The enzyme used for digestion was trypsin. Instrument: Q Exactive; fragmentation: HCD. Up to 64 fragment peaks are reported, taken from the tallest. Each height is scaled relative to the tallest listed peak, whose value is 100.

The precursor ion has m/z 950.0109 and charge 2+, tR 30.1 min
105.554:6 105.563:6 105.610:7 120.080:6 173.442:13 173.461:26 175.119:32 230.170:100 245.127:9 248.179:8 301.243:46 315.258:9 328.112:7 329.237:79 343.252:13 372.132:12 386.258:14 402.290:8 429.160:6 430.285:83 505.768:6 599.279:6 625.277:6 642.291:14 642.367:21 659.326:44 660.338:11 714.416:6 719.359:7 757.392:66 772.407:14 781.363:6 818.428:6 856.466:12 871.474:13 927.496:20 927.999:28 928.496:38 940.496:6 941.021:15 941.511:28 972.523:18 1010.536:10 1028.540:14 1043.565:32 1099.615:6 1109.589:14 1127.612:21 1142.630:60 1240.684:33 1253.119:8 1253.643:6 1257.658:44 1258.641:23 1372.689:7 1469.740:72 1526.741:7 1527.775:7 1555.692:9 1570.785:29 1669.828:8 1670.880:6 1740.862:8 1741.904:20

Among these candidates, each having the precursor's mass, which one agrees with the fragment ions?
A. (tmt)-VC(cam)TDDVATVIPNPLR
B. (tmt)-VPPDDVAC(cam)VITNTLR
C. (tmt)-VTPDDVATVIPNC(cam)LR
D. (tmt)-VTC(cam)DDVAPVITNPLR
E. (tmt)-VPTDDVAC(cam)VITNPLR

Answer: C
The matched b and y ions number 3 for A, 3 for B, 20 for C, 5 for D and 12 for E.

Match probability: 99%
Peak annotations: 230.170 intact tag, 430.285 b2, 329.237 b1, 1469.740 y13, 757.392 b5, 1142.630 y10, 301.243 a1, 659.326 y5, 1257.658 y11, 1240.684 b10, 175.119 y1, 1043.565 y9, 1570.785 y14, 642.367 b4, 1127.612 b9, 927.496 b7, 972.523 y8, 772.407 y6, 1028.540 b8, 871.474 y7, 372.132 int PNC(cam), 856.466 b6, 1010.536 b8-H2O, 402.290 a2, 1372.689 y12, 328.112 int PDD, 429.160 int TPDD, 1099.615 a9